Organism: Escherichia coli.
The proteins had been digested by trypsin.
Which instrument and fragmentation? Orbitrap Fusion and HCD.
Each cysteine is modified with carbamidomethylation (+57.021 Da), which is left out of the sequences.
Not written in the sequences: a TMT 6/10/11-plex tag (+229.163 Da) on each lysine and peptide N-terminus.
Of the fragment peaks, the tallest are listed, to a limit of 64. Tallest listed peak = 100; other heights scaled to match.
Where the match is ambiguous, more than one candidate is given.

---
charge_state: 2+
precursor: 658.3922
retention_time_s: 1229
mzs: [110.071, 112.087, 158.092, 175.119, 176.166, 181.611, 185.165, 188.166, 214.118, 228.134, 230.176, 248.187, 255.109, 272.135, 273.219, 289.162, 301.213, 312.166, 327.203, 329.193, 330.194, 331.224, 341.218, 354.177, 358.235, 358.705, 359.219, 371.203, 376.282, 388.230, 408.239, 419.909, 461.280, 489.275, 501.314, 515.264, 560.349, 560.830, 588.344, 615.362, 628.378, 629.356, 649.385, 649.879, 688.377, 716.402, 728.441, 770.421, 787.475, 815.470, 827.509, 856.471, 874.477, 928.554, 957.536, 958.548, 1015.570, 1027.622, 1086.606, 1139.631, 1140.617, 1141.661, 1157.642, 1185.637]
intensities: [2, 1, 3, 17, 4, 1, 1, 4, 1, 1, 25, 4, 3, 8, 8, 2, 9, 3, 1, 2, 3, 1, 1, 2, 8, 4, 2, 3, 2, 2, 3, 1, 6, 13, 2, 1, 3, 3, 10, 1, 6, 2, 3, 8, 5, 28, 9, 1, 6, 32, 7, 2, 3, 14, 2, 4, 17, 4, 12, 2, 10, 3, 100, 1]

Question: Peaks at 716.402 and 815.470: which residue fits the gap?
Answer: The two peaks differ by 99.068; this matches valine (V), residue mass 99.068.

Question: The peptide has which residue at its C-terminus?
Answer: R = arginine.

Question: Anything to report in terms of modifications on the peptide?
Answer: No, there is none to report.

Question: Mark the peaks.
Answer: 112.087 immonium R-17 | 158.092 y1-17 | 175.119 y1 | 214.118 internal-VN | 228.134 internal-VAG | 272.135 y2-17 | 289.162 y2 | 327.203 internal-IVN | 341.218 internal-AGVI | 358.235 b2 | 371.203 y3-17 | 388.230 y3 | 461.280 a3 | 489.275 b3 | 501.314 y4 | 588.344 b4 | 649.385 p-18^2 | 649.879 p-17^2 | 716.402 b6 | 728.441 y7 | 787.475 a7 | 815.470 b7 | 827.509 y8 | 928.554 b8 | 958.548 y9 | 1015.570 y10 | 1027.622 b9 | 1141.661 b10

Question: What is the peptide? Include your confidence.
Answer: AGMVAGVIVNR - 99%

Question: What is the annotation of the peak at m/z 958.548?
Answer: The identity of the m/z 958.548 peak is y9: the last 9 residues (MVAGVIVNR), charge 1+.

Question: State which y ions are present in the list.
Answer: y1, y2, y3, y4, y7, y8, y9 and y10.

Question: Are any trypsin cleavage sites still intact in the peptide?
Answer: It has none.

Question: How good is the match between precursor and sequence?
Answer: Error +4.1 ppm vs. calculated m/z 658.3895.